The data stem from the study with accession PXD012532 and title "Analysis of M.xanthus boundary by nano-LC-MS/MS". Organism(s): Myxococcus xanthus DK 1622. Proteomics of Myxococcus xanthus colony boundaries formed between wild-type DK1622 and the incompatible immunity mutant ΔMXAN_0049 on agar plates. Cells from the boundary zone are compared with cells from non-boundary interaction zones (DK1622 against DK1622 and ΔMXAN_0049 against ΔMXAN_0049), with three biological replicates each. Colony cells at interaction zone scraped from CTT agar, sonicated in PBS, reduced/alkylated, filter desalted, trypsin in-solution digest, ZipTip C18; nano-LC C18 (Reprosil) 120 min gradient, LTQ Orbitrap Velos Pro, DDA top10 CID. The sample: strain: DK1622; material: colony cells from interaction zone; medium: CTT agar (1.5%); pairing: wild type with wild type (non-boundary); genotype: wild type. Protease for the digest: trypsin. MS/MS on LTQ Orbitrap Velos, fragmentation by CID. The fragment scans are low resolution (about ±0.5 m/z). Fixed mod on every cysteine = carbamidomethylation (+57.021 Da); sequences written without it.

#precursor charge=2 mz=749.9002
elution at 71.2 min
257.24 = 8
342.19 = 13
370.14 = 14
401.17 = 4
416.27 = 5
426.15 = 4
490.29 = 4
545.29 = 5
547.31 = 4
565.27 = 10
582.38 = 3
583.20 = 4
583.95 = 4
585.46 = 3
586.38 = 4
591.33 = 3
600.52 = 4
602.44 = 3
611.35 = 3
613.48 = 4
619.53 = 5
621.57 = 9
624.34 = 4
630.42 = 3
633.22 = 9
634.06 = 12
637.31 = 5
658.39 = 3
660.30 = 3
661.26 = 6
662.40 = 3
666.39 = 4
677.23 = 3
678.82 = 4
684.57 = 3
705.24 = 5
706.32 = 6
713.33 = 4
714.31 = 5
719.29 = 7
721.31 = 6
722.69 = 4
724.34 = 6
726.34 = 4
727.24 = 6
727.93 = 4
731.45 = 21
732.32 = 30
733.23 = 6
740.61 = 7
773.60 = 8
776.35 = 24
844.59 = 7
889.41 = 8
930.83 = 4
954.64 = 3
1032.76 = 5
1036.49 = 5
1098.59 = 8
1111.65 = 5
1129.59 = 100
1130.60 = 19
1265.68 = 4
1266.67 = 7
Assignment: AANLPSTADLEQLR
How sure: firm
Monoisotopic mass: 1497.7787 Da
Explained intensity: 42%
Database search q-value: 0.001
Protein: Uncharacterized protein (MXAN_5816, Q1D070)
Location: 115-128
Organism: Myxococcus xanthus
Observed mass: 1497.786 Da
Termini: one end was not made by the enzyme
What each peak is:
257.24 = 8 b3
342.19 = 13 a4
370.14 = 14 b4
401.17 = 4 ?
416.27 = 5 y3
426.15 = 4 ?
490.29 = 4 ?
545.29 = 5 y4
547.31 = 4 ?
565.27 = 10 y10^2+
582.38 = 3 ?
583.20 = 4 ?
583.95 = 4 ?
585.46 = 3 ?
586.38 = 4 ?
591.33 = 3 ?
600.52 = 4 ?
602.44 = 3 ?
611.35 = 3 ?
613.48 = 4 ?
619.53 = 5 ?
621.57 = 9 ?
624.34 = 4 ?
630.42 = 3 ?
633.22 = 9 ?
634.06 = 12 ?
637.31 = 5 b7-18
658.39 = 3 y5
660.30 = 3 ?
661.26 = 6 ?
662.40 = 3 ?
666.39 = 4 ?
677.23 = 3 ?
678.82 = 4 ?
684.57 = 3 ?
705.24 = 5 ?
706.32 = 6 ?
713.33 = 4 ?
714.31 = 5 ?
719.29 = 7 ?
721.31 = 6 ?
722.69 = 4 ?
724.34 = 6 ?
726.34 = 4 b8
727.24 = 6 ?
727.93 = 4 ?
731.45 = 21 ?
732.32 = 30 ?
733.23 = 6 ?
740.61 = 7 ?
773.60 = 8 y6
776.35 = 24 ?
844.59 = 7 y7
889.41 = 8 ?
930.83 = 4 ?
954.64 = 3 b10
1032.76 = 5 y9
1036.49 = 5 ?
1098.59 = 8 ?
1111.65 = 5 y10-18
1129.59 = 100 y10
1130.60 = 19 y10 M+1
1265.68 = 4 ?
1266.67 = 7 ?